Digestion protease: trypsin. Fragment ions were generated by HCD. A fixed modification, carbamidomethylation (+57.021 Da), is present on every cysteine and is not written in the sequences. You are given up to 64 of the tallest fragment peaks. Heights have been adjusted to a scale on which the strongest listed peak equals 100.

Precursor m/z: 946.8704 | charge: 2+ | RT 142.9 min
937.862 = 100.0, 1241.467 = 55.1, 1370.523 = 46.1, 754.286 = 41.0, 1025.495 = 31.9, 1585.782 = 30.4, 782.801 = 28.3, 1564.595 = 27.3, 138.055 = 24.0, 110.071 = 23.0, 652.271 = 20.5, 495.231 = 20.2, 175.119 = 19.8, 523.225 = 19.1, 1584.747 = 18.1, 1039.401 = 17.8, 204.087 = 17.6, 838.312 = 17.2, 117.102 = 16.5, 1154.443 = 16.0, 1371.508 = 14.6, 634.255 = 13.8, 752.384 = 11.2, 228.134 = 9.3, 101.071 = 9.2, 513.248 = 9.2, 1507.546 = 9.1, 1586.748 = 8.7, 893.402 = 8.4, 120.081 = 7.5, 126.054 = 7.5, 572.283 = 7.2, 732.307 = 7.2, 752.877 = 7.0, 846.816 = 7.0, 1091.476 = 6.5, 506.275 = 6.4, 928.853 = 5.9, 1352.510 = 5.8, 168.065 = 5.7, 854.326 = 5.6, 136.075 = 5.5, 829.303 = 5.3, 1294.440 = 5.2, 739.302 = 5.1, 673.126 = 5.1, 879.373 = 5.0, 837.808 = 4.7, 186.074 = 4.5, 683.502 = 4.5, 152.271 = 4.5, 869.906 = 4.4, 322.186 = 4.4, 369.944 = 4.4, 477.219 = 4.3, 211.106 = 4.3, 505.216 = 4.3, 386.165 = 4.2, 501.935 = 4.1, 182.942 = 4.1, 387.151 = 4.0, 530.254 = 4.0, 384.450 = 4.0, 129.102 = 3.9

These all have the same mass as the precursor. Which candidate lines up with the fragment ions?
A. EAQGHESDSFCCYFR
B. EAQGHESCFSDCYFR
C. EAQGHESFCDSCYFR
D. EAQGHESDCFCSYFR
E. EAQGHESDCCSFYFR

Answer: D (EAQGHESDCFCSYFR).

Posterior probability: 0.99
Peaks accounted for: 101.071 is immonium Q | 110.071 is immonium H | 120.081 is immonium F | 136.075 is immonium Y | 175.119 is y1 | 322.186 is y2 | 386.165 is b4 | 495.231 is a5 | 505.216 is b5-H2O | 523.225 is b5 | 572.283 is y4 | 634.255 is b6-H2O | 652.271 is b6 | 732.307 is y5 | 739.302 is b7 | 754.286 is y11^2 | 782.801 is y12^2 | 838.312 is y13-NH3^2 | 846.816 is y13^2 | 854.326 is b8 | 879.373 is y6 | 937.862 is p-H2O^2 | 1039.401 is y7 | 1154.443 is y8 | 1241.467 is y9 | 1352.510 is y10-H2O | 1370.523 is y10 | 1507.546 is y11 | 1564.595 is y12